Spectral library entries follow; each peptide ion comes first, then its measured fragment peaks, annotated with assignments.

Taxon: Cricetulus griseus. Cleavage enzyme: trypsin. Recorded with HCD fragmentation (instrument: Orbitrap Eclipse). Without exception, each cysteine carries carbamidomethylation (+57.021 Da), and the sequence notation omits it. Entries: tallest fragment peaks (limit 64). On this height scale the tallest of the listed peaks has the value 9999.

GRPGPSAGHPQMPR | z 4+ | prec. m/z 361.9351
- 155.082	454 [int PG]
- 158.092	541 [y(1)-NH3]
- 159.113	726
- 167.093	895 [int GH-CO]
- 170.608	567
- 175.118	2690 [y(1)]
- 183.149	680
- 195.088	826 [int GH]
- 197.103	1993 [b(2)-NH3]
- 211.144	571
- 214.130	1683 [b(2)]
- 226.122	527
- 228.650	2978
- 233.132	950 [b(5)²⁺]
- 235.119	512 [int HP]
- 241.629	834
- 246.156	2737
- 249.132	539
- 250.142	1332
- 251.150	607
- 252.108	374
- 255.143	384 [y(2)-NH3]
- 261.823	477
- 266.123	417 [int AGH]
- 272.171	742 [y(2)]
- 278.155	585
- 283.146	412
- 283.181	397
- 291.661	1111
- 292.154	1407
- 300.665	2324
- 305.658	1730
- 314.664	2527 [y(5)²⁺]
- 325.163	1114
- 340.206	995 [a(4)]
- 353.157	988 [int SAGH]
- 357.435	496 [p-H2O⁴⁺]
- 359.239	1838
- 359.846	527 [y(10)³⁺]
- 368.203	6557 [b(4)]
- 380.203	745
- 383.196	679 [y(6)²⁺]
- 386.203	947
- 401.224	566
- 403.213	871 [y(3)]
- 439.265	509
- 447.222	1302 [y(8)²⁺]
- 449.747	479
- 456.293	9999
- 475.288	558
- 481.253	712
- 482.244	466 [p³⁺]
- 490.741	2010 [y(9)²⁺]
- 493.246	409
- 499.271	435
- 527.272	594
- 531.268	1258 [y(4)]
- 565.315	446
- 568.286	434
- 593.280	410
- 611.296	482 [y(5)-NH3]
- 628.321	7602 [y(5)]
- 630.321	753
- 662.340	511 [b(8)-H2O]
Est. probability: 99%

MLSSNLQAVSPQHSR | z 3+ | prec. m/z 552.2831
- 158.092	533 [y(1)-NH3]
- 172.115	1238
- 175.119	1435 [y(1)]
- 187.143	558
- 200.137	291
- 201.123	390
- 202.082	345
- 215.115	319
- 217.136	5455 [a(2)]
- 223.106	950
- 228.134	364
- 230.113	489
- 242.149	383
- 245.130	832 [b(2)]
- 258.145	342 [int AVS]
- 262.150	356 [y(2)]
- 275.138	305
- 289.112	487 [int SSN]
- 292.165	828
- 329.192	651
- 339.162	509
- 356.188	415
- 363.182	499
- 374.201	442
- 376.183	388
- 399.207	370 [y(3)]
- 402.195	713 [int LSSN]
- 436.231	2137
- 437.232	9999
- 438.225	760
- 439.222	500
- 453.212	305
- 463.230	357
- 471.750	985
- 479.242	382
- 496.256	293 [y(9)-H2O²⁺]
- 496.746	353 [y(9)-NH3²⁺]
- 507.244	1515
- 534.249	1110
- 535.232	7121
- 538.272	289
- 543.268	347
- 543.769	429
- 544.273	531
- 607.281	647
- 624.320	1803 [y(5)]
- 647.310	287
- 667.335	770
- 705.851	787 [y(13)²⁺]
- 711.349	3061 [y(6)]
- 735.345	491
- 810.425	1752 [y(7)]
- 811.416	876
- 814.397	3864
- 855.409	615
- 862.429	394
- 876.466	268
- 881.456	2302 [y(8)]
- 886.409	370
- 889.504	325
- 942.496	346
- 992.493	357 [y(9)-NH3]
- 1009.505	1262 [y(9)]
- 1122.608	436 [y(10)]
Est. probability: 99%

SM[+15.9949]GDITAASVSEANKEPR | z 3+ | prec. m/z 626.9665
- 154.049	4823
- 157.133	2436
- 171.076	3531 [b(2)-CH4SO]
- 173.128	3210
- 175.119	4728 [y(1)]
- 181.097	4077
- 200.039	2115
- 201.086	7768
- 201.123	3258
- 215.139	3319
- 235.075	4375 [b(2)]
- 243.135	3029
- 249.160	3717
- 260.106	2183
- 260.143	2110
- 262.104	2267
- 272.171	5294 [y(2)]
- 275.100	1808
- 292.128	4959
- 331.146	2026
- 332.144	1939
- 333.142	4411
- 363.163	3208
- 389.184	1720
- 407.125	1915 [b(4)]
- 502.226	1907
- 536.290	1774
- 558.786	3425 [y(10)²⁺]
- 561.317	2039
- 570.790	2013
- 594.304	2651 [y(11)²⁺]
- 599.363	2373
- 605.631	3131 [p-CH4SO³⁺]
- 617.811	4208
- 629.822	2259 [y(12)²⁺]
- 630.329	2305 [y(12)²⁺ iso1]
- 650.277	1860
- 680.345	9565 [y(13)²⁺]
- 683.359	1970
- 688.310	2764
- 736.889	2626 [y(14)²⁺]
- 744.846	1780
- 751.395	3565
- 791.406	4491
- 794.393	1774 [y(15)²⁺]
- 802.361	2767
- 807.376	2518
- 822.911	7121 [y(16)²⁺]
- 823.414	8836 [y(16)²⁺ iso1]
- 843.426	1848 [y(7)]
- 864.482	3773
- 890.482	2893
- 919.461	3027
- 920.459	6407
- 930.458	6067 [y(8)]
- 946.488	1636
- 961.518	9999
- 993.520	5922
- 1010.475	1646
- 1029.535	2055 [y(9)]
- 1033.537	2848
- 1067.508	1973
- 1116.556	3086 [y(10)]
- 1187.614	1795 [y(11)]
Est. probability: 99%